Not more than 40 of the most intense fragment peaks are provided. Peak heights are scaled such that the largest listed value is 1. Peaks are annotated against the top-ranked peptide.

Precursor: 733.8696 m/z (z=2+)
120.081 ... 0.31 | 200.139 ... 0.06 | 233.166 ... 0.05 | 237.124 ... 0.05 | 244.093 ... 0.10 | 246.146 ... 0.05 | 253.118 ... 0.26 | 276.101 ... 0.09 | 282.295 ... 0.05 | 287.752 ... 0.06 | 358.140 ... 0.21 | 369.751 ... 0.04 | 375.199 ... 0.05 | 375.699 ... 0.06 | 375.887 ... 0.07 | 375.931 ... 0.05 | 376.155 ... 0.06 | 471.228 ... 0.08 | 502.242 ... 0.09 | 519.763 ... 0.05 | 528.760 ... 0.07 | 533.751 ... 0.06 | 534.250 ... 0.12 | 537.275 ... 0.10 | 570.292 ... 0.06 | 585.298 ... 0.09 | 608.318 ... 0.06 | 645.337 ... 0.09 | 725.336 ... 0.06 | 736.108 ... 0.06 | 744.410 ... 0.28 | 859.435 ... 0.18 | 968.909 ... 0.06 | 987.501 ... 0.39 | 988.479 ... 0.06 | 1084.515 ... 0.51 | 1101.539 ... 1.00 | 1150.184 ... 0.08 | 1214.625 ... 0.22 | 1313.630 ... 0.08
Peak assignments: 253.118 y(2); 276.101 b(2); 645.337 b(5); 744.410 b(6); 859.435 b(7); 987.501 b(8); 1101.539 b(9); 1214.625 b(10); 1084.515 b(9)-NH3; 244.093 internal DQ; 120.081 F immonium
Candidate: M(ox)QQKLVDQNIFS
Confidence: confident
Other candidates: n/a
Elemental formula: C63H103N17O21S
Calculated mass: 1465.7235 Da
Precursor mass error: +0.8 ppm
Bond coverage: 7 of 11
Source protein: Cathepsin D (CTSD, P07339)
Order not shown by the fragments: M1-Q2, Q3-L5, F11-S12

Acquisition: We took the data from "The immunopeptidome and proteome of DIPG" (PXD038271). The origin of the sample is Homo sapiens. Conditions of this sample: strain: SU-DIPG38; material: cultured cells; health: diffuse intrinsic pontine glioma; medium: tumor stem medium; extract: HLA-A2 peptide pull-down (BB7.2); method: Q Exactive Plus, nanoLC-MS/MS DDA. Note that the peptides were measured with no protease digestion.